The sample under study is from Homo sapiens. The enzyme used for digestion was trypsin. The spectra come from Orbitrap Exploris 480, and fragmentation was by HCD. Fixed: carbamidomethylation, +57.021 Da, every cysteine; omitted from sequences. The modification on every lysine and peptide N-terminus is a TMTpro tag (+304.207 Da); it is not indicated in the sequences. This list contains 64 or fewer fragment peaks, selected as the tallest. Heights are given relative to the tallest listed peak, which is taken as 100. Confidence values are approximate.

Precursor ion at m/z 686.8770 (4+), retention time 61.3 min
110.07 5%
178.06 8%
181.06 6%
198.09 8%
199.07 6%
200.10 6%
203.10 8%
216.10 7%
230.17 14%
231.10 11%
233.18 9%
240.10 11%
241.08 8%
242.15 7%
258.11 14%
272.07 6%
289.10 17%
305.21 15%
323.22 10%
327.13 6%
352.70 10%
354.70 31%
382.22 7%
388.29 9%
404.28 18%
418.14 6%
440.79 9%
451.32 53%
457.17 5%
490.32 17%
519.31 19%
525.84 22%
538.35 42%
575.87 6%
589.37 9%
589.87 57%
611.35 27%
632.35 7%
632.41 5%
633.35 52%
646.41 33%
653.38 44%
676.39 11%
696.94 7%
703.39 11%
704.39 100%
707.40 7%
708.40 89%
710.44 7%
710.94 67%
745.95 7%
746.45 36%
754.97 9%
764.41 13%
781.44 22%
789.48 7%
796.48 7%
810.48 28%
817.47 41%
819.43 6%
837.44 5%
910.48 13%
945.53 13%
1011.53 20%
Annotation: AQ internal (200.10), QE-18 internal (240.10), QL internal (242.15), QE internal (258.11), QC internal (289.10), whole tag (305.21), y3^2+ (354.70), CQE internal (418.14), b2^2+ (440.79), y1 (451.32), b3^2+ (490.32), b4^2+ (525.84), b5^2+ (589.87), y2 (611.35), b6^2+ (646.41), y3 (708.40), b7^2+ (710.94), b8^2+ (746.45), b9^2+ (810.48), y4-18 (819.43), y4 (837.44)
Ranking:
1) E[+14.0157]KVAQLEAQCQEPCK (prob. 0.90)
PTMs: methylation on E1
Formula: C99[13C]21H201N25[15N]6O36S2
Calculated monoisotopic mass: 2743.4819 Da
Matched intensity: 46%
Cleavages seen: 12 of 14
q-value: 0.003
Source protein: Fibrinogen gamma chain (FGG, P02679)
Taxon: Homo sapiens
Precursor neutral mass: 2743.479 Da
Stretches of unproven order: E1-K2, C10-Q11